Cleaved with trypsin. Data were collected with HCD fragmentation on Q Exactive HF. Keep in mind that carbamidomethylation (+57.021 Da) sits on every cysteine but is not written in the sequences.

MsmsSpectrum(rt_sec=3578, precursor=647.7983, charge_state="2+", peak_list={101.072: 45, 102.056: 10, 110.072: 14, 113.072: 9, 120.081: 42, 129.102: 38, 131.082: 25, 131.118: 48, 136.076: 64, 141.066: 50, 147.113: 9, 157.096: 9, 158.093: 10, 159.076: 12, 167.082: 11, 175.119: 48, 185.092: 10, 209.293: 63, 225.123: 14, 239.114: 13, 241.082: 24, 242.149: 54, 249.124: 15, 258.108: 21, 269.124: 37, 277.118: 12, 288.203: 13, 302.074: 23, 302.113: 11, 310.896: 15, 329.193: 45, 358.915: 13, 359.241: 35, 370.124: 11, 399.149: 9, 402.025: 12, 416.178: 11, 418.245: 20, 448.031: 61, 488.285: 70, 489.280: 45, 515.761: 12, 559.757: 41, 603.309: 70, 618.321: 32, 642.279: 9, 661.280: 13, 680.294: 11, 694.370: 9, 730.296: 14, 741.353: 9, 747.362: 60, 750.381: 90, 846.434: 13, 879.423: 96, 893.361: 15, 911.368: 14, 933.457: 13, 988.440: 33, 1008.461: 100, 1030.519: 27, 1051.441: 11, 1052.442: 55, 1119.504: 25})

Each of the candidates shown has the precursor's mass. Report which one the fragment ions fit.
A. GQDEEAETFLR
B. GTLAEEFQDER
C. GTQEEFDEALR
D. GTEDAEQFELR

Best fit: C
Count the b and y ions that match: 2 for A, 2 for B, 10 for C and 3 for D.

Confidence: 99%
Matched peaks: immonium Q (101.07); immonium E (102.06); immonium F (120.08); a2+ (131.08); b2-H2O+ (141.07); y1-NH3+ (158.09); b2+ (159.08); y1+ (175.12); int EF-CO (249.12); int QE (258.11); b3-H2O+ (269.12); int EF (277.12); y2+ (288.20); y3+ (359.24); b4-NH3+ (399.15); b4+ (416.18); y4+ (488.29); y9-H2O++ (559.76); y5+ (603.31); y6+ (750.38); y7+ (879.42); y8+ (1008.46); y9-NH3+ (1119.50)